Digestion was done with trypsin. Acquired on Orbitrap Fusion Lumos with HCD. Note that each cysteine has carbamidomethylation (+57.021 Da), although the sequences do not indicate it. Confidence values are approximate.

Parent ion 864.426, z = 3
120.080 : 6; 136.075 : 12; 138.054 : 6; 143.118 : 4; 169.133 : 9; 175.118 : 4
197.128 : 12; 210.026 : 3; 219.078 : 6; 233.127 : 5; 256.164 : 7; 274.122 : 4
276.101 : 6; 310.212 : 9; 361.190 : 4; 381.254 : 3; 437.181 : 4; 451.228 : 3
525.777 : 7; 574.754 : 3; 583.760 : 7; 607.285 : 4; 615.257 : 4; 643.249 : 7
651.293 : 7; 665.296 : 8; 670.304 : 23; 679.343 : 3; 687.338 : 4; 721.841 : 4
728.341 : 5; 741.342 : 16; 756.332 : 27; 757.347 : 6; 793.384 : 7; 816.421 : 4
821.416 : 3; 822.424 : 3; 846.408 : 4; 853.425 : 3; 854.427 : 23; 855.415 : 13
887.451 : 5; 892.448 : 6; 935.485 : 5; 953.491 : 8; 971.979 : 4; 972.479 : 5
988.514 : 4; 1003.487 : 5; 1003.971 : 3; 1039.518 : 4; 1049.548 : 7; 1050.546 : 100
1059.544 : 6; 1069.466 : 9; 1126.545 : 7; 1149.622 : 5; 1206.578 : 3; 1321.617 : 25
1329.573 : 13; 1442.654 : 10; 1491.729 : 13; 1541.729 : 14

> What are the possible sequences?
FNDEHIPESPYLVPVIAPSDDAR[Label:13C(6)15N(4)] 99%

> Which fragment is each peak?
120.080,F immonium
136.075,Y immonium
169.133,int(VP-CO)
197.128,int(VP)
256.164,y2+
310.212,int(LVP)
525.777,y10++
574.754,b10-H2O++
583.760,b10++
615.257,a5+
643.249,b5+
665.296,b11++
670.304,y6+
687.338,int(PESPYL)
721.841,b12++
728.341,a6+
741.342,y7+
756.332,b6+
854.427,y8+
935.485,y9-H2O+
953.491,y9+
1050.546,y10+
1069.466,b9+
1149.622,y11+
1329.573,b11+
1442.654,b12+
1541.729,b13+

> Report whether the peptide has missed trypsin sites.
The peptide contains none.

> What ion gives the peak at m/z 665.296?
Peak m/z 665.296 -> b11++: the first 11 residues (FNDEHIPESPY), charge 2+.

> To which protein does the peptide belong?
Filamin-B (FLNB, O75369), residues 2266 to 2288.

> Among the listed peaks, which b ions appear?
b5, b6, b9, b10, b11, b12 and b13.